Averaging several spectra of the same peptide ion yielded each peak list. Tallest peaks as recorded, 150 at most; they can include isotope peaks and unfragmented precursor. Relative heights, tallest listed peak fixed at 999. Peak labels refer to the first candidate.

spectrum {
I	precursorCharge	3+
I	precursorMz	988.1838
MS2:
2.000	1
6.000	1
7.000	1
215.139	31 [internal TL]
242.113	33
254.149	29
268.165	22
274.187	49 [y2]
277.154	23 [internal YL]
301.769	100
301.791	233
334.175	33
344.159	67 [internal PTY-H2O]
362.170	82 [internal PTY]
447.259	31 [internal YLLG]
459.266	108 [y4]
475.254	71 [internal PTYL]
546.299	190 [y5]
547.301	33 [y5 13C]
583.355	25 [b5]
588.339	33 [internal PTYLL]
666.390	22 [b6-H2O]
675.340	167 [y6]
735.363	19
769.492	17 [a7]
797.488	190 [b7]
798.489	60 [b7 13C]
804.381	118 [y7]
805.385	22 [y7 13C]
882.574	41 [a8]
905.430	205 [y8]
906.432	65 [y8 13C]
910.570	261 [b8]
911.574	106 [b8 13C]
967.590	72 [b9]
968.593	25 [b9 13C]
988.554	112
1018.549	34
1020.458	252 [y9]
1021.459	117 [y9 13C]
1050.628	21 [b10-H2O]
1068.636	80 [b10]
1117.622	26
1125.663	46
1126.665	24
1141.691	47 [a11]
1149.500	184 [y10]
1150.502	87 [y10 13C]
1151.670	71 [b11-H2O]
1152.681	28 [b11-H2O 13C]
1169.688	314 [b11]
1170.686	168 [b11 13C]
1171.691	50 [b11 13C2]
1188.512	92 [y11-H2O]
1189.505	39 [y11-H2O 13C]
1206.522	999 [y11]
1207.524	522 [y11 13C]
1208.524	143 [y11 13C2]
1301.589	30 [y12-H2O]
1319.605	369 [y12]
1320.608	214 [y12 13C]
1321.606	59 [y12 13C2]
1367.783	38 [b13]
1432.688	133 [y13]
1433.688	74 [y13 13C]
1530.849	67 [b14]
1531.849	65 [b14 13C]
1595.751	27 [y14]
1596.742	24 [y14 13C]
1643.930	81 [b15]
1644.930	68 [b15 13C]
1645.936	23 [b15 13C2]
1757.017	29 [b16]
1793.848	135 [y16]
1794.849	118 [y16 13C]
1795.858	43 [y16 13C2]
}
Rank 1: LRELATLIGTTPTYLLGEDTEESGQVR [99%]
PTMs: none | Chemical formula: C128H212N34O46 | Theoretical neutral mass: 2961.5295 Da | Share of listed intensity explained: 91% | Residues whose order the peaks leave open: L1-A5, T6-L7, P12-T13, G24-Q25, V26-R27

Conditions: Organism of origin: Escherichia coli. The experiment used HCD for fragmentation.